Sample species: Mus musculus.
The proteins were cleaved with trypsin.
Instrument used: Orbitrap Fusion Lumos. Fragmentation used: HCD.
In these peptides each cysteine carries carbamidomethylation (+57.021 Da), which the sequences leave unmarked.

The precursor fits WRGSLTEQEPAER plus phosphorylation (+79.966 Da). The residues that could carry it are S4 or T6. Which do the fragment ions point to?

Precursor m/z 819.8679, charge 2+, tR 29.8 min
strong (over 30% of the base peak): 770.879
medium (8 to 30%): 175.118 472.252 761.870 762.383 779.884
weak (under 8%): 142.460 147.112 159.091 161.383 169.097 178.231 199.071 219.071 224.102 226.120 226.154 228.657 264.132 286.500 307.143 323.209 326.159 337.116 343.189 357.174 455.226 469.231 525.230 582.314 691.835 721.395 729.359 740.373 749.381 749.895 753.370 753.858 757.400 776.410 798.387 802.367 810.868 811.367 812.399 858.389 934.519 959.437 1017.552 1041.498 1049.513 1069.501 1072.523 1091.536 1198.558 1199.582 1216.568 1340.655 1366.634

S4 carries the modification: WRGS[+79.9663]LTEQEPAER. The observation of y8 at 959.437 and y9 at 1072.523 is consistent with S4 and inconsistent with T6.

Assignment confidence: 99%
Annotation:
- y1, 175.118
- y4, 472.252
- y6, 729.359
- y7, 858.389
- y8, 959.437
- y9, 1072.523
- b2, 343.189
- y4-NH3, 455.226
- y11-H3PO4, 1198.558
- b2-NH3, 326.159
- b4-H3PO4, 469.231
- b5-H3PO4, 582.314
- b7-H3PO4, 812.399
- b9-H3PO4, 1069.501
- b12-H3PO4, 1366.634
- prec-H3PO4++, 770.879
- prec-H2O++, 810.868
- prec-NH3++, 811.367
- int PA, 169.097
- imm. W, 159.091